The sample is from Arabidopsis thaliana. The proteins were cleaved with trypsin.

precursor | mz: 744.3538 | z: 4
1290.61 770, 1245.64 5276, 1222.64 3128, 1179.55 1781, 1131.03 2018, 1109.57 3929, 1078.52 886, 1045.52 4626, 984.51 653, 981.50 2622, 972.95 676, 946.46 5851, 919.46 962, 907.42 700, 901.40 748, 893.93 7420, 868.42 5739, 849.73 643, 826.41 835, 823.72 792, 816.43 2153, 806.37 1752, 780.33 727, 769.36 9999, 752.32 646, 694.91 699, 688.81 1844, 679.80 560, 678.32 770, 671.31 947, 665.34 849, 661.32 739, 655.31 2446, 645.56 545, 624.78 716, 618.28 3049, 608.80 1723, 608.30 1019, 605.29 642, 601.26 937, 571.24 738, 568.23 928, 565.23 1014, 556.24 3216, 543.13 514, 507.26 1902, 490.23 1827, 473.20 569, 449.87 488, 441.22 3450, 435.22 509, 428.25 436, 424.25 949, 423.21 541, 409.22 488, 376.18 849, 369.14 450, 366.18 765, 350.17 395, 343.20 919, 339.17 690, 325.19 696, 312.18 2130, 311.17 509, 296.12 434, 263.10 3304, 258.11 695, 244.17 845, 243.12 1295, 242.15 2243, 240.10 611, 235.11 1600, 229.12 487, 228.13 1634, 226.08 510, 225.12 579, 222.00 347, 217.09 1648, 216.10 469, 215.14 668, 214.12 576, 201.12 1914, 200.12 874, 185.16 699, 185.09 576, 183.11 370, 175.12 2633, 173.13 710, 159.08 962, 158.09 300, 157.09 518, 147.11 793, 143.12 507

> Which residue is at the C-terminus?
Arginine, written R.

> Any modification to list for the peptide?
No, there is none to report.

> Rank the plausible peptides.
FDLNQPSEQEPSDHQIQLVNVDEHR
ID confidence: firm, 99%

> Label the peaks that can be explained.
y1 +R (175.12), y2 +H (312.18), y3 +E (441.22), y4 +D (556.24), y5 +V (655.31), y6 +N (769.36), y7 +V (868.42), y8 +L (981.50), y9 +Q (1109.57), y10 +I (1222.64), y15²⁺ (893.93), b2 +FD (263.10), b3 +L (376.18), b4 +N (490.23), b5 +Q (618.28), y1-NH3 (158.09), y3-H2O (423.21), y6-NH3 (752.32), b4-NH3 (473.20), b5-NH3 (601.26), a2 (235.11), int PS-CO (157.09), int PS (185.09), int DL-CO (201.12), int VN (214.12), int LN (228.13), int DL (229.12), int EQ-H2O (240.10), int QI (242.15), int EQ (258.11), int PSDHQ (565.23), int PSEQE (571.24), int PSDHQI (678.32)

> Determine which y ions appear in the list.
y1, y2, y3, y4, y5, y6, y7, y8, y9, y10 and y15.